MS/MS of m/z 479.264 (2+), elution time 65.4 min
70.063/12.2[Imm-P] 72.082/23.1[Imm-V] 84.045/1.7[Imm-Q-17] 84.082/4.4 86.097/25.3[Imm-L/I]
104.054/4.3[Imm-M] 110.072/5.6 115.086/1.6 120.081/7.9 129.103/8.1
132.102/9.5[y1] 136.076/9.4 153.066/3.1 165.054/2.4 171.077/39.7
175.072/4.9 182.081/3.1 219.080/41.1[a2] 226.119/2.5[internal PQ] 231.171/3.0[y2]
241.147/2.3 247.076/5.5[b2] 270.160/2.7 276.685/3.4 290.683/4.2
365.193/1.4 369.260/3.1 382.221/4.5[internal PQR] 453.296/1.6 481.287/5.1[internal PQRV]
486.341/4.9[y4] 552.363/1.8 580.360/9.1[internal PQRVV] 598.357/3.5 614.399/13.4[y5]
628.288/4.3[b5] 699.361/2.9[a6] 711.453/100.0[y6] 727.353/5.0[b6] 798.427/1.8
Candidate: DMPQRVVL
Assignment confidence: confident, 99%
Close rivals: none found
Formula: C41H72N12O12S; Monoisotopic mass: 956.5113 Da; Share of listed intensity explained: 70%; Cleavages seen: 6 of 7; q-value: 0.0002; Species: Homo sapiens; Stretches of unproven order: D1-M2

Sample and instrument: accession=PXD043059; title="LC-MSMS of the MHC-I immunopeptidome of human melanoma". Sample source (organism): Homo sapiens. The sample: extract: MHC class I immunoprecipitated peptides. The workflow contained no protease digestion step. Spectra were acquired on orbitrap.